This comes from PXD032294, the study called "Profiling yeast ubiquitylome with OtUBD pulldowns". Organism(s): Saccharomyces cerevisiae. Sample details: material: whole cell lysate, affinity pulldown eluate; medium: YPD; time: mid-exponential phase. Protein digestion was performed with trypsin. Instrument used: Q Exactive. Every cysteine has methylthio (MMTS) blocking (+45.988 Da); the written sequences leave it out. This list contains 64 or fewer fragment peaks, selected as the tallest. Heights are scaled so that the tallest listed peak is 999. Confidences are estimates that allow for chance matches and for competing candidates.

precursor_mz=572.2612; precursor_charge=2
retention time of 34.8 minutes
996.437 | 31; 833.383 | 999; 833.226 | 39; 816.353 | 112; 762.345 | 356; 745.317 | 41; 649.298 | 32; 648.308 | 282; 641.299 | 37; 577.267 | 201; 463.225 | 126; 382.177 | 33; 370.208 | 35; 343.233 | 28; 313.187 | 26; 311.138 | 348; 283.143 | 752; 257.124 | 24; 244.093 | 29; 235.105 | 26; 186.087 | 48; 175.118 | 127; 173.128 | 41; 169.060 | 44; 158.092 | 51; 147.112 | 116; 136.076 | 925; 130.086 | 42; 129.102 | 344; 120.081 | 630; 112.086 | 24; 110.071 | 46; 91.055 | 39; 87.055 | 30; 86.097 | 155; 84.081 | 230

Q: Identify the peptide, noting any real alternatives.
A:
#1 FYANANSNSR (prob. 0.99)

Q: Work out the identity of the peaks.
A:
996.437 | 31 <y9>; 833.383 | 999 <y8>; 833.226 | 39 <unknown>; 816.353 | 112 <y8-NH3>; 762.345 | 356 <y7>; 745.317 | 41 <y7-NH3>; 649.298 | 32 <unknown>; 648.308 | 282 <y6>; 641.299 | 37 <unknown>; 577.267 | 201 <y5>; 463.225 | 126 <y4>; 382.177 | 33 <b3>; 370.208 | 35 <unknown>; 343.233 | 28 <unknown>; 313.187 | 26 <unknown>; 311.138 | 348 <b2>; 283.143 | 752 <a2>; 257.124 | 24 <internal-ANA>; 244.093 | 29 <unknown>; 235.105 | 26 <internal-YA>; 186.087 | 48 <internal-AN>; 175.118 | 127 <y1>; 173.128 | 41 <unknown>; 169.060 | 44 <unknown>; 158.092 | 51 <y1-NH3>; 147.112 | 116 <unknown>; 136.076 | 925 <imm Y>; 130.086 | 42 <unknown>; 129.102 | 344 <unknown>; 120.081 | 630 <imm F>; 112.086 | 24 <imm R-NH3>; 110.071 | 46 <unknown>; 91.055 | 39 <unknown>; 87.055 | 30 <imm N>; 86.097 | 155 <unknown>; 84.081 | 230 <unknown>